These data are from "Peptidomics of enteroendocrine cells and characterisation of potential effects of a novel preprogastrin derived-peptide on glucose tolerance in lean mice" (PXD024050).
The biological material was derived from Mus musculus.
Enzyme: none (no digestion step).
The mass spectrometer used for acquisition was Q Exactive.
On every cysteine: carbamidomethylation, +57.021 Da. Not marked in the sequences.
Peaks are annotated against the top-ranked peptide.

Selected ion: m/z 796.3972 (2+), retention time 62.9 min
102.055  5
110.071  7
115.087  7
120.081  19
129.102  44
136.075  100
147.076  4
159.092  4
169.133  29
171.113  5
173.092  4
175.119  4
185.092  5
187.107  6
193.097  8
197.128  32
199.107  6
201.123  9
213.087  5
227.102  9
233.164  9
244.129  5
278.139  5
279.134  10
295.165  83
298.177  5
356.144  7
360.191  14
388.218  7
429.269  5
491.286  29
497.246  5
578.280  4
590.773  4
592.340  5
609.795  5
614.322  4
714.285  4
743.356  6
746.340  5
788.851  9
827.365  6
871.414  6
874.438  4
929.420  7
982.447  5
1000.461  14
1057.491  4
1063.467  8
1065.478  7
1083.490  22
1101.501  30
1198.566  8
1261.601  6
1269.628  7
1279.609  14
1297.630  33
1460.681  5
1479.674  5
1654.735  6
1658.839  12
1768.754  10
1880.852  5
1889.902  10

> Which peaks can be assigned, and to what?
295.165 = y2, 491.286 = y4, 592.340 = y5, 173.092 = b2, 388.218 = b4, 614.322 = b6, 743.356 = b7, 871.414 = b9, 1000.461 = b10, 1101.501 = b11, 1198.566 = b12, 1297.630 = b13, 1460.681 = b14, 982.447 = b10-H2O, 1083.490 = b11-H2O, 590.773 = b12-H2O++, 1279.609 = b13-H2O, 1269.628 = a13, 169.133 = internal-PV-CO, 171.113 = internal-TP-CO, 185.092 = internal-SP, 197.128 = internal-PV, 199.107 = internal-TP, 227.102 = internal-PE, 298.177 = internal-TPV, 356.144 = internal-PEE, 360.191 = internal-PVY, 102.055 = Imm-E, 136.075 = Imm-Y

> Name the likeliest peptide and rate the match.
{"ATKSPEEGAETPVYL": "near certain"}